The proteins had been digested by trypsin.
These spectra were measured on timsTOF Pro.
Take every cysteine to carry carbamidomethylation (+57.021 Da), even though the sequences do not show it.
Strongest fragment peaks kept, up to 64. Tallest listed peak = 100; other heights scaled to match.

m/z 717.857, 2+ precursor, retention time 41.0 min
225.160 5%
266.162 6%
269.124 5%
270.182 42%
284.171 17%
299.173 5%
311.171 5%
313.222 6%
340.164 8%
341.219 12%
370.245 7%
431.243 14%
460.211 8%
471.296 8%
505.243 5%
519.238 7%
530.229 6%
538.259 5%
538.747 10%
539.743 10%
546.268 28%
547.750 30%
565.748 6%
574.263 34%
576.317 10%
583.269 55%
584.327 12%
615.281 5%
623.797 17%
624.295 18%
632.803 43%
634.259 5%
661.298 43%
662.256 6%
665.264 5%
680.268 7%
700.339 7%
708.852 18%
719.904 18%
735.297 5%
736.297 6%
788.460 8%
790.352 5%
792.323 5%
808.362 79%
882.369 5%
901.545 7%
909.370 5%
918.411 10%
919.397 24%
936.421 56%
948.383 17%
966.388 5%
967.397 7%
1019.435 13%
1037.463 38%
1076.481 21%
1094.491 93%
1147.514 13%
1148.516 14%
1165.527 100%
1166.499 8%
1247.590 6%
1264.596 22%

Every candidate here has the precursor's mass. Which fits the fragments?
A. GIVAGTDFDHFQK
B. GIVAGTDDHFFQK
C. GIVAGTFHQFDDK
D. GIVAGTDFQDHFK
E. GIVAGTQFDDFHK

Option E.

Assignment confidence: 99%
Assignments: y2 at 284.171, y3 at 431.243, y4 at 546.268, y5 at 661.298, y6 at 808.362, y7 at 936.421, y8 at 1037.463, y8++ at 519.238, y9 at 1094.491, y9++ at 547.750, y10 at 1165.527, y10++ at 583.269, y11 at 1264.596, y11++ at 632.803, b3 at 270.182, b4 at 341.219, y2-H2O at 266.162, y6-H2O at 790.352, y7-H2O at 918.411, y7-NH3 at 919.397, y9-H2O at 1076.481, y9-H2O++ at 538.747, y10-H2O at 1147.514, y10-H2O++ at 574.263, y11-H2O++ at 623.797, y11-NH3++ at 624.295, a4 at 313.222, parent-H2O++ at 708.852, y10-H2O iso1 at 1148.516